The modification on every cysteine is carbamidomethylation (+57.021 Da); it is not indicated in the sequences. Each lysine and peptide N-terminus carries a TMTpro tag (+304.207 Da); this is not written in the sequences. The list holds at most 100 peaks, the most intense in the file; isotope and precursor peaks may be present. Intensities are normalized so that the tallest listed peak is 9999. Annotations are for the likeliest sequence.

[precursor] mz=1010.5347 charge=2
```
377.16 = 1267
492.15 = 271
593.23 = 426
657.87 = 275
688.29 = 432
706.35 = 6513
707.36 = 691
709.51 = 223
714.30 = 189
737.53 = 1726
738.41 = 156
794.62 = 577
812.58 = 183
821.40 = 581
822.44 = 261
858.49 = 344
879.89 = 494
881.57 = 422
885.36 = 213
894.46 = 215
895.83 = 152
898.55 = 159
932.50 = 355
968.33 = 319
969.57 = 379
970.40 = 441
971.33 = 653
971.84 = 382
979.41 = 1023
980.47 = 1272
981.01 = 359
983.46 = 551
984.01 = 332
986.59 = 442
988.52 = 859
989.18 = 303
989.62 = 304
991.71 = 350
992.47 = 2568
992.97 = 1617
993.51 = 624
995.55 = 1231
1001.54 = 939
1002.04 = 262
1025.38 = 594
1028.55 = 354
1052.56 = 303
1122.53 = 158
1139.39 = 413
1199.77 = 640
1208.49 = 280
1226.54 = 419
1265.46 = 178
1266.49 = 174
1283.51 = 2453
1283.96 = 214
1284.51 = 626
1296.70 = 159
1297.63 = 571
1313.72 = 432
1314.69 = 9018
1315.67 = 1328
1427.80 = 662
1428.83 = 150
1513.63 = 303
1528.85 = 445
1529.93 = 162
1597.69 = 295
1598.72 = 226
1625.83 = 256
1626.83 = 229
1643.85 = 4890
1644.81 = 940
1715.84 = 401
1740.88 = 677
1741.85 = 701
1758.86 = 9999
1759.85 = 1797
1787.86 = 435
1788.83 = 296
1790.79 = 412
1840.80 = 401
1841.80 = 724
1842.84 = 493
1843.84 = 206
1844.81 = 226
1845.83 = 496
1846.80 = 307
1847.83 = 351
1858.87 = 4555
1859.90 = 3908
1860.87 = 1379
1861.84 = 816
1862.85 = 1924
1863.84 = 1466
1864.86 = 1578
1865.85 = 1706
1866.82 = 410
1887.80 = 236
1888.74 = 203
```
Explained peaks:
y3	377.16
y4	492.15
y5	593.23
y6	706.35
y7	821.40
y8	968.33
y9	1025.38
y10	1139.39
y11	1226.54
y12	1283.51
b1	737.53
b2	794.62
b3	881.57
b4	995.55
b5	1052.56
b6	1199.77
b7	1314.69
b8	1427.80
b9	1528.85
b10	1643.85
b11	1758.86
b12	1845.83
y6-H2O	688.29
y11-H2O	1208.49
y12-H2O	1265.46
b7-H2O	1296.70
b7-NH3	1297.63
b10-H2O	1625.83
b11-H2O	1740.88
a1	709.51
prec-H2O^2+	1001.54
y6 iso1	707.36
b1 iso1	738.41
y7 iso1	822.44
b7 iso1	1315.67
b8 iso1	1428.83
b9 iso1	1529.93
b10 iso1	1644.81
b11 iso1	1759.85
b12 iso1	1846.80
Assignment: KGSNGFDLTDDSR (99%)
Chemical formula: C73[13C]14H140N20[15N]4O30 | Precursor mass error: +1.5 ppm | Explained intensity: 56% | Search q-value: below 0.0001 | Protein: Neutral metalloproteinase (KY5_5585c, A0A291QGM5) | Protein positions: 235-247 | Organism: Streptomyces formicae | Neutral mass: 2019.055 Da

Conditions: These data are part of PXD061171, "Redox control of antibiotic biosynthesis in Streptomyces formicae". Sample organism: Streptomyces formicae. Sample details: material: whole-cell biomass; medium: SFM agar; time: 5 days growth. The proteins were cleaved with trypsin. Note that the data were acquired on Orbitrap Eclipse with CID fragmentation. Fragments were measured at unit resolution, so match them within 0.5 m/z.